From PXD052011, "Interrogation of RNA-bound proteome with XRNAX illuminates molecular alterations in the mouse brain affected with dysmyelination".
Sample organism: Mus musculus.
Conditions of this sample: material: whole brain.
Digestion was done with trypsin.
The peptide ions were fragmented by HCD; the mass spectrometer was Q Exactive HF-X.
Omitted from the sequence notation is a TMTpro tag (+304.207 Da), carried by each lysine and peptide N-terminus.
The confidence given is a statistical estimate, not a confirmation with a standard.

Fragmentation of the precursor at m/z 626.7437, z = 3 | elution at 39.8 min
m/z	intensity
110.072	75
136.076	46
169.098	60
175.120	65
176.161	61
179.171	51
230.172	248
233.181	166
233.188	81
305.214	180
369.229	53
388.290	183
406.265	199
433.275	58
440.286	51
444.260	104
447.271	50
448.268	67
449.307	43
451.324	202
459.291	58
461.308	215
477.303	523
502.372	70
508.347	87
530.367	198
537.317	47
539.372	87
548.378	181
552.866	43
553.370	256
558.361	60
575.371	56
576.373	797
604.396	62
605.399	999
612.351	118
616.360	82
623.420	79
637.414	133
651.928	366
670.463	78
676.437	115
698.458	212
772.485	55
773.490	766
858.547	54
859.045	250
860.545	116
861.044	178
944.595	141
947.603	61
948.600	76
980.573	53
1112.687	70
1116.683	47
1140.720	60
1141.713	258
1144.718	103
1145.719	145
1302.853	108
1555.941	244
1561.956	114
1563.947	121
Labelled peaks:
- 305.21: whole tag
- 451.32: y1
- 530.37: y2-H2O
- 548.38: y2
- 553.37: b5 2+
- 558.36: b3-H2O
- 576.37: b3
- 651.93: y6 2+
- 676.44: y3
- 773.49: y4
- 1302.85: y6
Proposed sequence: AISPKPQPK (prob. 70%) / AIPSKPQPK (prob. 5%)
These differ by one swap of neighbours.